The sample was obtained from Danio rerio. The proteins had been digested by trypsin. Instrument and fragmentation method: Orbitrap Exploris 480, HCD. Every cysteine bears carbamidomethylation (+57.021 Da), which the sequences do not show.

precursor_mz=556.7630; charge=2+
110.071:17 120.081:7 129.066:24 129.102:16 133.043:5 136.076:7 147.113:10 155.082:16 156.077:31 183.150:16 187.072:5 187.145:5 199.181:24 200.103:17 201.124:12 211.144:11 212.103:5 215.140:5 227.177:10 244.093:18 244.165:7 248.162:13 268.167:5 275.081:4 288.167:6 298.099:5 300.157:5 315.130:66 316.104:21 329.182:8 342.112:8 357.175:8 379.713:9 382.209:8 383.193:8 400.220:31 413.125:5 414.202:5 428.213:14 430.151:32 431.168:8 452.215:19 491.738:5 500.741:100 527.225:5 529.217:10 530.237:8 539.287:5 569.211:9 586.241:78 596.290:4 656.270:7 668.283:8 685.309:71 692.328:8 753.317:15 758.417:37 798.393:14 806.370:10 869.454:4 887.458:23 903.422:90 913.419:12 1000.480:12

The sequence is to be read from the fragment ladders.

The precursor at m/z 556.7630 with charge 2+ has a neutral mass of 1111.511 Da.

y ladder (C-terminus first), start = water + proton (19.018):
y1 156.077: +137.059 = H
y2 316.104: +160.027 = C(+57.02)
y3 430.151: +114.047 = N
y4 529.217: +99.066 = V
y5 586.241: +57.024 = G
y6 685.309: +99.068 = V
y7 798.393: +113.084 = L/I
y8 913.419: +115.026 = D
Delta (MH+ - last y): 199.10 = a gap that fits A + Q (order open)

b series, N-terminal end first, starting from the mass of a proton (1.007):
b(n) 129.066: +128.059 = a gap that fits Q, or A + G (order open)
b(n) 200.103: +71.037 = A
b(n) 315.130: +115.027 = D
b(n) 428.213: +113.083 = L/I

From these steps alone: <128.059>ADLVGVNCH. L is written for L/I.

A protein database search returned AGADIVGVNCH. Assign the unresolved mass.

- AG: calculated 128.059, observed 128.059
Its calculated mass is 1111.508 Da, and the precursor gives 1111.511.

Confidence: 0.99
Peak assignments: 110.071 Imm-H | 129.066 b2 | 133.043 Imm-C(cam) | 156.077 y1 | 200.103 b3 | 244.093 int GAD | 298.099 y2-H2O | 300.157 int ADI | 315.130 b4 | 316.104 y2 | 357.175 int GADI | 400.220 a5 | 413.125 y3-NH3 | 428.213 b5 | 430.151 y3 | 431.168 int GVNC | 529.217 y4 | 569.211 y5-NH3 | 586.241 y5 | 668.283 y6-NH3 | 685.309 y6 | 798.393 y7 | 913.419 y8